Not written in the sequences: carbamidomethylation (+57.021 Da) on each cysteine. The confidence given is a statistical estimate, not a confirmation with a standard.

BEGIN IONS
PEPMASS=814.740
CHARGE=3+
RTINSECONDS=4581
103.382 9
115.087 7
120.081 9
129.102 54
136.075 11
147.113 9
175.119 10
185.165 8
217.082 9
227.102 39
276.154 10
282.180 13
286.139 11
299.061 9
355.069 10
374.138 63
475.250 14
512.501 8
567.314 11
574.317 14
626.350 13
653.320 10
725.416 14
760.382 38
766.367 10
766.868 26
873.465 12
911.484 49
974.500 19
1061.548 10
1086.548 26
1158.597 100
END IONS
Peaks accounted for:
ion	m/z
y1	147.113
y2	276.154
y4	475.250
y5	574.317
y7	760.382
y8	873.465
y10	1061.548
y11	1158.597
y12++	653.320
y14++	766.367
b2	217.082
b6	626.350
b7	725.416
b9	911.484
y1-H2O	129.102
int(EP)	227.102
int(PAI)	282.180
int(VGE)	286.139
int(PEM[+15.9949])	374.138
int(PAIVGE)	567.314
Shortlist:
1. SEKPAIVGEPEM[+15.9949]PSTIADVAQEK (confidence 99%)
PTMs: oxidation on M12 | Formula: C104H172N26O39S | Calculated monoisotopic mass: 2441.1996 Da | Intensity explained: 77%

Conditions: Cleaved with trypsin. The peptides were measured on Q Exactive HF.